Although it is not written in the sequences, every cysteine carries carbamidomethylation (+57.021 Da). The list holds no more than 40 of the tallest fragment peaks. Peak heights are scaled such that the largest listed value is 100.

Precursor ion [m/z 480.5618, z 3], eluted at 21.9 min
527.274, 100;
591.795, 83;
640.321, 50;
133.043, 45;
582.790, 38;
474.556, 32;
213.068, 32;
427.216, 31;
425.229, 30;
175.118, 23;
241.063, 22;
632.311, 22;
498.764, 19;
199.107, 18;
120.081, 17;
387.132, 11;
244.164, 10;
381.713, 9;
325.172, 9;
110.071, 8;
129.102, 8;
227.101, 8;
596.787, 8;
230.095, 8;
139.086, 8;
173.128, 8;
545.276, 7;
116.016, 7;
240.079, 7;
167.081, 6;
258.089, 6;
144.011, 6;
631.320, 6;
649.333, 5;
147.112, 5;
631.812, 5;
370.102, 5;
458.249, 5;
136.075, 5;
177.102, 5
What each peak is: y(1) +R = 175.118 | y(6) = 649.333 | y(6)++ = 325.172 | y(7)++ +L = 381.713 | y(8)++ +S = 425.229 | y(9)++ +F = 498.764 | y(10)++ +G = 527.274 | y(11)++ +E = 591.795 | y(12)++ +P = 640.321 | y(12)+++ = 427.216 | b(2) +CP = 258.089 | b(3) +E = 387.132 | y(4)-NH3 = 458.249 | y(5)-NH3 = 545.276 | y(6)-H2O = 631.320 | y(6)-NH3 = 632.311 | y(11)-H2O++ = 582.790 | y(12)-NH3++ = 631.812 | b(2)-H2O = 240.079 | a(1) = 133.043 | a(2) = 230.095 | prec-H2O+++ = 474.556 | PE-CO internal = 199.107 | PE internal = 227.101 | Imm-F = 120.081
What it could be:
  CPEGFSLSSSGRR	99%
Mods: only the fixed ones
Formula: C58H94N20O21S
Precursor error: +0.9 ppm
Cleavages seen: 8 of 12
Precursor neutral mass: 1438.664 Da
Residues the ladder does not order: S8-R12

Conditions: Taxonomy: Homo sapiens. Sample conditions: material: urine; clinical group: healthy; extract: protein fraction (ultrafiltration retentate, digested); fraction: fraction 7-9; method: LC-MS/MS, Q Exactive. Method used for fragmentation: HCD.